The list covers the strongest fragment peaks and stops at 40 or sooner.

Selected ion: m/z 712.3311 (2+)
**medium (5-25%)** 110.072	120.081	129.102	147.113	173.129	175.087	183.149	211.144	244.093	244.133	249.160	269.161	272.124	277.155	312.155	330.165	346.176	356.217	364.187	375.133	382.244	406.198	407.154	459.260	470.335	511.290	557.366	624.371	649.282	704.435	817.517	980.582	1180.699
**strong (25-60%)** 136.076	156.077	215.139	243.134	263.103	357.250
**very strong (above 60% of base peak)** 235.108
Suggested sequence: DFMDQYIEIIH
Estimated confidence: 99%
Elemental formula: C65H94N14O20S; Theoretical neutral mass: 1422.6490 Da; Precursor error: -0.9 ppm; Neutral mass: 1422.648 Da; Order not fixed by the main ion series: D1-F2, M3-Y6
Identified fragments: 156.077 -> y1, 269.161 -> y2, 382.244 -> y3, 511.290 -> y4, 624.371 -> y5, 263.103 -> b2, 235.108 -> a2, 215.139 -> int IE-CO, 243.134 -> int IE, 244.093 -> int DQ, 249.160 -> int YI-CO, 277.155 -> int YI, 356.217 -> int IEI, 375.133 -> int MDQ, 406.198 -> int YIE, 407.154 -> int DQY, 110.072 -> imm H, 120.081 -> imm F, 136.076 -> imm Y

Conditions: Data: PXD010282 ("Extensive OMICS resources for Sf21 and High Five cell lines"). Species listed for the study: Spodoptera frugiperda and Trichoplusia ni. Sample conditions: strain: Sf21; material: cells; extract: tryptic peptides, high pH reversed-phase prefractionated; method: MaxQuant Andromeda peak list, HCD FTMS. Proteins were subjected to digestion with trypsin. Where isotope peaks gave a fragment's charge, it was converted to its singly charged m/z.